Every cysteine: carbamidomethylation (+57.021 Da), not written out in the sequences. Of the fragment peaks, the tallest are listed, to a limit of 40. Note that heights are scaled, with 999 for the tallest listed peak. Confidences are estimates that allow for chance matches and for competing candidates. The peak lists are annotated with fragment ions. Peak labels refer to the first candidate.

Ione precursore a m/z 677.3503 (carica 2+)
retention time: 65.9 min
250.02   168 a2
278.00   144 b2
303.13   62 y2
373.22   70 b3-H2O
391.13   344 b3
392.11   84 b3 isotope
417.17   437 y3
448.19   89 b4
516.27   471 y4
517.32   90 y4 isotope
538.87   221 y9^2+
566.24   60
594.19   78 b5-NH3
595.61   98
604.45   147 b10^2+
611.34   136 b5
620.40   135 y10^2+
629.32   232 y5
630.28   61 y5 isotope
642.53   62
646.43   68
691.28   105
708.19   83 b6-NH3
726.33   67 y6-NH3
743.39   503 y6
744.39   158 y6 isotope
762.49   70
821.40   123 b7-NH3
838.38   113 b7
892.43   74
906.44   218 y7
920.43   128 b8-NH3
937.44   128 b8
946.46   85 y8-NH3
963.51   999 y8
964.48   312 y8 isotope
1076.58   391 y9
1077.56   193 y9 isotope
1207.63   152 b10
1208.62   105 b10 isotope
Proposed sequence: NYLGYNLVNRQ
Estimated probability: 0.99
Modified residues: none | Elemental formula: C60H92N18O18 | Theoretical neutral mass: 1352.6837 Da | Precursor error: +1.7 ppm | Share of listed intensity explained: 93% | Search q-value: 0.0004 | Protein match: PB1 domain-containing protein (mhp683, Q5ZZM4) | Peptide ends: one end was not made by the enzyme | Order taken from the database: none

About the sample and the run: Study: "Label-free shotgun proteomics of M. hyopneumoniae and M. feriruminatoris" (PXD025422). The study's record names Mesomycoplasma hyopneumoniae 232 and Mycoplasma feriruminatoris. Recorded for this sample: strain: 232; material: cells; medium: Hayflick medium without glucose with 0.5% sodium pyruvate; time: 48 h growth. The digesting enzyme was trypsin. Note that the data were acquired on LTQ Orbitrap Velos with CID fragmentation. Fragment m/z values are accurate only to about 0.5.